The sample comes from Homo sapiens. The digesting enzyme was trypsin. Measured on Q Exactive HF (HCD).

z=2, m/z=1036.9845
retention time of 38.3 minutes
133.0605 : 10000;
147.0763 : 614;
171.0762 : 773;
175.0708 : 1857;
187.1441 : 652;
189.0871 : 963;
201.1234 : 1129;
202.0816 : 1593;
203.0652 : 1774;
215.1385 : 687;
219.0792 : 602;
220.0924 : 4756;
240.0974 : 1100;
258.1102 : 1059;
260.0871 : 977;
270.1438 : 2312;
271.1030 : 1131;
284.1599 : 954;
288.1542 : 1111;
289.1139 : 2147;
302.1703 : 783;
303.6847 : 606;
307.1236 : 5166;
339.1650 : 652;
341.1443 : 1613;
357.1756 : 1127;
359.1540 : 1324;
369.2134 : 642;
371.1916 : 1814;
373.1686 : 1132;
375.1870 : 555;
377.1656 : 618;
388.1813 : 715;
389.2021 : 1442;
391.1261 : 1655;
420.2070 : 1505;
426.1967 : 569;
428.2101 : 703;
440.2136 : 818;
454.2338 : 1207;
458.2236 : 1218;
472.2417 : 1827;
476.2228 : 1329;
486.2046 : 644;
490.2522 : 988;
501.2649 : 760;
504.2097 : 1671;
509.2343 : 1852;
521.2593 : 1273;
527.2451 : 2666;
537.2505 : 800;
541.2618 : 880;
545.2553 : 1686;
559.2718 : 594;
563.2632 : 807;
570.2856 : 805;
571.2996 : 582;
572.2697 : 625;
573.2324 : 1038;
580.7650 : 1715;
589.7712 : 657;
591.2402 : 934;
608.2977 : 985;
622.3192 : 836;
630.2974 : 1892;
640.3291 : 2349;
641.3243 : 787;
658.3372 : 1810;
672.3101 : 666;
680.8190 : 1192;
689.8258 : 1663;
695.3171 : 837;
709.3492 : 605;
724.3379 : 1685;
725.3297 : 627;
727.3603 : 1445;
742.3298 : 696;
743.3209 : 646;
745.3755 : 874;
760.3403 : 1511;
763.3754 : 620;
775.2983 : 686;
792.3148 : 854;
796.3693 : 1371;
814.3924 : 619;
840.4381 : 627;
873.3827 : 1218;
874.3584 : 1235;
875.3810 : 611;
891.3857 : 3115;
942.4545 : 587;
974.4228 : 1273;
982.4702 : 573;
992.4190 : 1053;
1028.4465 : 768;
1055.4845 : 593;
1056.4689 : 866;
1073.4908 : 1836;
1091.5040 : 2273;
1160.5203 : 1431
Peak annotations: y(1) = 133.06, SS-CO internal = 147.08, TS-H2O internal = 171.08, SS internal = 175.07, TI-CO internal = 187.14, TS internal = 189.09, LS internal = 201.12, y(2)-H2O = 202.08, y(2)-NH3 = 203.07, TI internal = 215.14, b(2) = 219.08, y(2) = 220.09, SGD internal = 260.09, LSS-H2O internal = 270.14, STI-H2O internal = 284.16, LSS internal = 288.15, y(3)-H2O = 289.11, STI internal = 302.17, y(3) = 307.12, SGDL internal = 373.17, SVTS internal = 375.19, TSST internal = 377.17, SSNV internal = 388.18, SSTI internal = 389.20, b(4) = 391.13, y(4) = 420.21, b(5)-H2O = 486.20, b(5) = 504.21, y(5) = 521.26, b(6)-H2O = 573.23, b(6) = 591.24, y(6) = 608.30, y(7) = 695.32, b(8)-NH3 = 775.30, b(8) = 792.31, y(8) = 796.37, b(9)-H2O = 873.38, b(9)-NH3 = 874.36, b(9) = 891.39, b(10)-H2O = 974.42, y(10) = 982.47, b(10) = 992.42, b(11)-H2O = 1073.49, b(11) = 1091.50, b(12)-H2O = 1160.52
Top candidate: MSGDLSSNVTVSVTSSTISSN (prob. 0.99)
Modified residues: none | Chemical formula: C82H141N23O37S | Theoretical neutral mass: 2071.9579 Da | Precursor mass error: -1.7 ppm | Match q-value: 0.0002 | Protein match: Keratin, type II cytoskeletal 2 epidermal (KRT2, P35908) | Neutral mass: 2071.954 Da | Order not fixed by the main ion series: M1-S2, G3-D4, S7-N8, S12-V13